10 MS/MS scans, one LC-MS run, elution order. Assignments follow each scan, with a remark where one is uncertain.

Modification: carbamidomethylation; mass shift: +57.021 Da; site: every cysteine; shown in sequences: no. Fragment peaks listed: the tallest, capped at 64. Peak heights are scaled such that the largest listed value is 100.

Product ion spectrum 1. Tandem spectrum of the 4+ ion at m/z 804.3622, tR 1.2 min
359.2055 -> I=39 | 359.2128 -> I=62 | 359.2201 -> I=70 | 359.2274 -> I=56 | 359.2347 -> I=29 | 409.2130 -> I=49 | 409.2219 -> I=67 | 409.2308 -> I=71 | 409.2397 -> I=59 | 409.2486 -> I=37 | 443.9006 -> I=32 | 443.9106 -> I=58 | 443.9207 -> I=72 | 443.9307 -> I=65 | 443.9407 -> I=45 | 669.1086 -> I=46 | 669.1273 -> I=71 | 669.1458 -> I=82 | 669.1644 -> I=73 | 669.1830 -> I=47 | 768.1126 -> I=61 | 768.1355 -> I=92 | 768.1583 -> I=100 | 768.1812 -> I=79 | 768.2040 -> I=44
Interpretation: unidentified
Neutral mass: 3213.420 Da

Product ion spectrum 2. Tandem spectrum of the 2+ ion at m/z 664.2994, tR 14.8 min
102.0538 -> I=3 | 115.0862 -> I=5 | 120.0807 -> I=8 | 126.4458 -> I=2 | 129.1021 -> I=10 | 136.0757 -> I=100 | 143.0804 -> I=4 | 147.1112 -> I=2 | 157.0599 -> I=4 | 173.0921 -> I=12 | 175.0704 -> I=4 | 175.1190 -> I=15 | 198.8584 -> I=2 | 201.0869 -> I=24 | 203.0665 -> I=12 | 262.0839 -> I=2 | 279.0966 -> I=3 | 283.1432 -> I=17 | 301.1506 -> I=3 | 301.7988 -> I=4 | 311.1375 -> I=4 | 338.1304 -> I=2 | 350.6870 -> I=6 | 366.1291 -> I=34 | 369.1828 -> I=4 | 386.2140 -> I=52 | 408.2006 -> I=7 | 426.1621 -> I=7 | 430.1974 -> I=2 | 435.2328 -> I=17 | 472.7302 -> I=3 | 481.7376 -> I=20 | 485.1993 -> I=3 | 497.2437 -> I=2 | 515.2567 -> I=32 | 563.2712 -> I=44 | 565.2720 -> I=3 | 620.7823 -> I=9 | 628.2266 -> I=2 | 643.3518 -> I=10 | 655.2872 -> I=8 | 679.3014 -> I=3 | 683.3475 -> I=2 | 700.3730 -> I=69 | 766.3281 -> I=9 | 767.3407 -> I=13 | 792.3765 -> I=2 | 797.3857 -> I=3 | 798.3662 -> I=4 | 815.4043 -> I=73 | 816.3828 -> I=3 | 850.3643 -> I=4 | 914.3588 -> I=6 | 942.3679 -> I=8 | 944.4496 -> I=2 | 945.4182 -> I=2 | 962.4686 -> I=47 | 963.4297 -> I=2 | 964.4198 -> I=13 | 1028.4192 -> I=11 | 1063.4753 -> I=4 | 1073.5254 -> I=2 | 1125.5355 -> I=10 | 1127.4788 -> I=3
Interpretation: none found
Neutral mass: 1326.584 Da

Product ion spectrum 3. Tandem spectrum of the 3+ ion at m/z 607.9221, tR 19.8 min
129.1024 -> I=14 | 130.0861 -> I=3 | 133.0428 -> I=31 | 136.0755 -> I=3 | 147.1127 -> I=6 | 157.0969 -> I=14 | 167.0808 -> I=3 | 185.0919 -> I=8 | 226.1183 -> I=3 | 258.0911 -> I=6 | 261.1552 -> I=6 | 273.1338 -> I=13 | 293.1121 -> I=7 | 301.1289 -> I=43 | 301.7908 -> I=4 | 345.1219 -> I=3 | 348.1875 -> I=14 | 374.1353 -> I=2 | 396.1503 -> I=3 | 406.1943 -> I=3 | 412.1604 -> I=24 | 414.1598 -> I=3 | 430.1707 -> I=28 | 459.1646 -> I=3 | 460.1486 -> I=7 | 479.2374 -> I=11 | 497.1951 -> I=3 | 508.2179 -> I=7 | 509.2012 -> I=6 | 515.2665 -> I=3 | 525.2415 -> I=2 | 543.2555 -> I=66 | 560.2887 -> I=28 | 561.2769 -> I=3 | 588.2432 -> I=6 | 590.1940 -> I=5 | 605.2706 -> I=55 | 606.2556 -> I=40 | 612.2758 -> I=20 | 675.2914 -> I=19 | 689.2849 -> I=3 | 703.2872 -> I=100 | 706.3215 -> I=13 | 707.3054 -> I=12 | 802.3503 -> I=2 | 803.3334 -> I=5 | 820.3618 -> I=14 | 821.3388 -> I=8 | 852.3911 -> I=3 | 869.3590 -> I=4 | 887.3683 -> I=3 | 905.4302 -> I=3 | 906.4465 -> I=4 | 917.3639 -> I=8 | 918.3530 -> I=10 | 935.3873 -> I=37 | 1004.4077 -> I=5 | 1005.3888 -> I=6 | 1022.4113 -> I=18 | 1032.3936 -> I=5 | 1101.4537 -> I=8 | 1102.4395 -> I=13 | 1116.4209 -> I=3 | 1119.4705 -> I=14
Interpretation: M(ox)GTATGAGGGPGGGGNPGGGTM(ox)A
Confidence: about even, 60%
Neutral mass: 1820.744 Da
Ion assignments:
- 509.2012: y6
- 588.2432: b7-18
- 606.2556: b7
- 1102.4395: b15
Likely interfering peptide: HYELCPSNNTPCSNK/3 at m/z 607.59, with y1 147.1127, y2 261.1552, b2 301.1289, y3 348.1875, b3 430.1707, y4 508.2179, b4 543.2555, y5 605.2706, b5 703.2872, y6 706.3215, y7 820.3618, b7 887.3683

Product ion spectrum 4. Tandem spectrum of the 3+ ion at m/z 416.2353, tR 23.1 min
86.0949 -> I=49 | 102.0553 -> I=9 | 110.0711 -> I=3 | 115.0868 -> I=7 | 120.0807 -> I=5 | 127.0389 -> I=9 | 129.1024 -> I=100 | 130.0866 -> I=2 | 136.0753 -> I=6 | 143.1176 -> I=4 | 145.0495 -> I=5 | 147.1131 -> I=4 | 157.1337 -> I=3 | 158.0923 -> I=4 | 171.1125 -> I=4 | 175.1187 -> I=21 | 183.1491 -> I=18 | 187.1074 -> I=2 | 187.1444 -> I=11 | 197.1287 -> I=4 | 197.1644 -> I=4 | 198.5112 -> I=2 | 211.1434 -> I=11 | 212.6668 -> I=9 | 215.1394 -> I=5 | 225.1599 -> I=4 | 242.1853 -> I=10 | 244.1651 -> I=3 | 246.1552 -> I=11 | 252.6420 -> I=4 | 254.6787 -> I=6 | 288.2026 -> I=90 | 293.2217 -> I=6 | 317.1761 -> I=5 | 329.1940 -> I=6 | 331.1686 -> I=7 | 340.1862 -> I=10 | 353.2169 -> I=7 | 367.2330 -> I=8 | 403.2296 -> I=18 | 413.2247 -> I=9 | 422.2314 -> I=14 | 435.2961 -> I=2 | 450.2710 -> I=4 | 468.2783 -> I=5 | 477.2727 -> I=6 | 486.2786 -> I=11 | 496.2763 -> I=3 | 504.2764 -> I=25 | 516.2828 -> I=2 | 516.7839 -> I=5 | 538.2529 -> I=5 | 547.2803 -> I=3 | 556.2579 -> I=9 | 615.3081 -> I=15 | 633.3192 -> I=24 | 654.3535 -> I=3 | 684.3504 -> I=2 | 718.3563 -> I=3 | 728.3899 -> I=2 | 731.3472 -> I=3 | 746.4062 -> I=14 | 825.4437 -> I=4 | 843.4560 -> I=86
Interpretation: no reliable match
Neutral mass: 1245.684 Da

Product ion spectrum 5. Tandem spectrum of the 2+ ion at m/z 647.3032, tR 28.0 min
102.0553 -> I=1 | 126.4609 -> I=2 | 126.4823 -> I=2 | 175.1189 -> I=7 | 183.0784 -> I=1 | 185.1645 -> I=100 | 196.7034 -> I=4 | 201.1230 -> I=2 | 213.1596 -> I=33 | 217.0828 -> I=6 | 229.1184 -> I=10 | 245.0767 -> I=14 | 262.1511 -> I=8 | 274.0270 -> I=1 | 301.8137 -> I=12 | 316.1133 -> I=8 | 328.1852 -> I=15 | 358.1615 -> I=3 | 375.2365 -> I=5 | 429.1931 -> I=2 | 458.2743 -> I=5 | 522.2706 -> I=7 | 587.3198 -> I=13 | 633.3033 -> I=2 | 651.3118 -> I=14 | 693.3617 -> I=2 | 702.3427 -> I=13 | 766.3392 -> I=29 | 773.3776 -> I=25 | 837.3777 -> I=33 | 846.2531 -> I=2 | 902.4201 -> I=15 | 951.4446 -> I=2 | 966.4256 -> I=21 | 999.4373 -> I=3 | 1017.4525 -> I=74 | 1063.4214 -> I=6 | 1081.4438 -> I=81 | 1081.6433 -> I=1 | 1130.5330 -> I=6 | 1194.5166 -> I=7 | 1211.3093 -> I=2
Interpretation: unassigned
Neutral mass: 1292.592 Da

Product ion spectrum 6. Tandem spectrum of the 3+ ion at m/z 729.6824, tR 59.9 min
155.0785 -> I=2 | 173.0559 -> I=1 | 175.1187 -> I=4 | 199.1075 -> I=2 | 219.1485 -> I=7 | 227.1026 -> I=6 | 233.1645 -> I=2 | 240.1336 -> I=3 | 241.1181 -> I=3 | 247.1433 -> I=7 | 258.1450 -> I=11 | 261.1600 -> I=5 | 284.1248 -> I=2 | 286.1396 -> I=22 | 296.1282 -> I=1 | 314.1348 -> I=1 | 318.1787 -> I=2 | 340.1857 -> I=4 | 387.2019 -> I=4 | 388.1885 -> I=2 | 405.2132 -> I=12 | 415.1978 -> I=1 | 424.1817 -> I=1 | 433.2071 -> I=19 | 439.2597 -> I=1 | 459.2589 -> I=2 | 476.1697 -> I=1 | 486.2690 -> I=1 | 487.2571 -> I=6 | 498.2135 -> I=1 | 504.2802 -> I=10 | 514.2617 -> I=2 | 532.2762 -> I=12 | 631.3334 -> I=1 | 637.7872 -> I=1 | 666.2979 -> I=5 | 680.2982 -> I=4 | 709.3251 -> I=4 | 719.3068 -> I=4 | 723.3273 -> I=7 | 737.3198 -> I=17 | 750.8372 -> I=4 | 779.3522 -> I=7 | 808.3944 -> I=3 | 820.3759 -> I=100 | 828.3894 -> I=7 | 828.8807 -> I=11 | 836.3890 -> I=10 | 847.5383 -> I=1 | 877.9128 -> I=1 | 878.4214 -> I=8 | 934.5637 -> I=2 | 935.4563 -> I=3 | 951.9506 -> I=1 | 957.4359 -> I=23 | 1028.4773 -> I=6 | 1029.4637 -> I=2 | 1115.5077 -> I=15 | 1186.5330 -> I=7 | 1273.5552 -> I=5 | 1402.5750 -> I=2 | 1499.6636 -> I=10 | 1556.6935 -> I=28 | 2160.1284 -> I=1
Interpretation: not identified
Neutral mass: 2186.025 Da

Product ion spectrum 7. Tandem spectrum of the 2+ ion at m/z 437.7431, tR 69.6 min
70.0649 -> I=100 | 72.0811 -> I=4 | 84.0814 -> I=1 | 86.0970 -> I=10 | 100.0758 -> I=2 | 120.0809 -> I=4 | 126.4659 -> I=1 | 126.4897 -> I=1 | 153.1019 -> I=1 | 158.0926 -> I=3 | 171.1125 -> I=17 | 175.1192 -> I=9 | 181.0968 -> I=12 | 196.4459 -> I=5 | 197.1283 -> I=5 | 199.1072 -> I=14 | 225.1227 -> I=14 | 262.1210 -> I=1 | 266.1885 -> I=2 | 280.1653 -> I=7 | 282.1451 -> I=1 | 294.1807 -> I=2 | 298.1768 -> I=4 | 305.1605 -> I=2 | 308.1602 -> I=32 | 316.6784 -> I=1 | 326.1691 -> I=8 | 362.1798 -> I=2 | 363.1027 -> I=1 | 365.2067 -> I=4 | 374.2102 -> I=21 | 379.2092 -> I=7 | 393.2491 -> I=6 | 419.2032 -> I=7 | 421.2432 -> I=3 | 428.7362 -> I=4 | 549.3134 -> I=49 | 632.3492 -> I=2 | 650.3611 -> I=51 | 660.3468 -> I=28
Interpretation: no confident match
Neutral mass: 873.472 Da

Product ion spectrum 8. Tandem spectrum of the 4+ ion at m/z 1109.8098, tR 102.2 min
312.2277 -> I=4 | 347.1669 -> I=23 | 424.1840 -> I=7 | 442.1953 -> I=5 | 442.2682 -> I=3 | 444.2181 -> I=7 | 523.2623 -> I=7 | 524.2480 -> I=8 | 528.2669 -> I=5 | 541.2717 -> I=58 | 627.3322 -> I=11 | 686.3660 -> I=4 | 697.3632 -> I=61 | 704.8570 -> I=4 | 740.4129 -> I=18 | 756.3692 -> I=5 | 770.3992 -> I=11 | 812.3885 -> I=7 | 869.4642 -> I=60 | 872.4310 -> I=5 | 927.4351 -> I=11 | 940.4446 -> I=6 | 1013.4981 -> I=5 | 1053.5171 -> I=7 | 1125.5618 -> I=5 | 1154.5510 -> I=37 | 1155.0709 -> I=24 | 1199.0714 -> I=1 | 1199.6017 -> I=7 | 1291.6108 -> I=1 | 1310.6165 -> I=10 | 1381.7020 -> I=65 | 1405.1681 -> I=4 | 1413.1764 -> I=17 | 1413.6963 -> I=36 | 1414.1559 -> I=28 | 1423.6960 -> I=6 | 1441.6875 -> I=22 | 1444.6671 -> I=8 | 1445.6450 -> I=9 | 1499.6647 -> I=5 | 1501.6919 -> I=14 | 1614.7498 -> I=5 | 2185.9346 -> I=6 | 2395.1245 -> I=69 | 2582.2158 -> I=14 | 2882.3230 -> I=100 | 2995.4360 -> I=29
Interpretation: unassigned
Neutral mass: 4435.210 Da

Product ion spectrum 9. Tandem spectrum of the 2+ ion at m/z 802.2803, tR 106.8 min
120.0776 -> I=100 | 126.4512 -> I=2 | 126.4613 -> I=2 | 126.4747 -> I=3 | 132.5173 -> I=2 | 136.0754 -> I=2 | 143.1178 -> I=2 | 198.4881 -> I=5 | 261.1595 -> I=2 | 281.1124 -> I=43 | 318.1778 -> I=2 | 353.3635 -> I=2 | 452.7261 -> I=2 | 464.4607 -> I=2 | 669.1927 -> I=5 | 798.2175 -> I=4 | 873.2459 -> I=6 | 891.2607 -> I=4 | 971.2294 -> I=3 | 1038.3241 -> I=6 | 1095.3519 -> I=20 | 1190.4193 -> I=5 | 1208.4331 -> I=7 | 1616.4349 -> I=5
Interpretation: no peptide assigned
Neutral mass: 1602.546 Da

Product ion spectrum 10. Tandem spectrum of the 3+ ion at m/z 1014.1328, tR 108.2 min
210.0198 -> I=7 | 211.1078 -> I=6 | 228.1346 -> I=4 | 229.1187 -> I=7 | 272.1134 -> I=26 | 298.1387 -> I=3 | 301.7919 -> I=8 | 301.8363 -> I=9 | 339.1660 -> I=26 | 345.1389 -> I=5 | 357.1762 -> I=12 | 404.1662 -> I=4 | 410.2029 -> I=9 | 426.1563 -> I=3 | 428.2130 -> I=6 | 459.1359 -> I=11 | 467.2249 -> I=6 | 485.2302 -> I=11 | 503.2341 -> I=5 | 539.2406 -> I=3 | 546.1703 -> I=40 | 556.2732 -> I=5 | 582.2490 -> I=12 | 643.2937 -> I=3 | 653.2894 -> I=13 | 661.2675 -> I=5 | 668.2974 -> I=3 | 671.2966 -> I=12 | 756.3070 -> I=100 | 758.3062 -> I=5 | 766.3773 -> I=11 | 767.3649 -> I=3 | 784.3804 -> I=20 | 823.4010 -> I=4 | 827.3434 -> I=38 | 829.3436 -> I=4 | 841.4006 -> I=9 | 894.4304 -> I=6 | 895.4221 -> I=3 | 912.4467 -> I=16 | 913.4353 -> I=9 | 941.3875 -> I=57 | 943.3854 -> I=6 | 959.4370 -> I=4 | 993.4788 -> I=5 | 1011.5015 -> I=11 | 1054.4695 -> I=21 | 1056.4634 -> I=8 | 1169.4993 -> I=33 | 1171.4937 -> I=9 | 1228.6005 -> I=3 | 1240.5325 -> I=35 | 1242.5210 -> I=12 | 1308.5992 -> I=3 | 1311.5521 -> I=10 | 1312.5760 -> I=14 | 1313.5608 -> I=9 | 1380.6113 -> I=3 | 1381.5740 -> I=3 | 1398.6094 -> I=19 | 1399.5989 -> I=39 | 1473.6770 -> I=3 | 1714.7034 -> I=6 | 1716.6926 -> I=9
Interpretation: not identified
Neutral mass: 3039.377 Da

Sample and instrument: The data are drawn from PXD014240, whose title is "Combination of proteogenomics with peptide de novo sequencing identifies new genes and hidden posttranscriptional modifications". The sample material stems from Sordaria macrospora. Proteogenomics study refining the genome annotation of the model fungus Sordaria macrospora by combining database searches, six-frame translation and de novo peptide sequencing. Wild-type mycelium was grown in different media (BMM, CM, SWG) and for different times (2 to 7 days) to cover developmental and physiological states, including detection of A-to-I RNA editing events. Conditions of this sample: strain: R19027 (wild type); genotype: wild type; genome: PRJNA391581; material: mycelium; time: 7 days; medium: BMM liquid medium; method: trypsin digestion, pH 8. Digested with trypsin.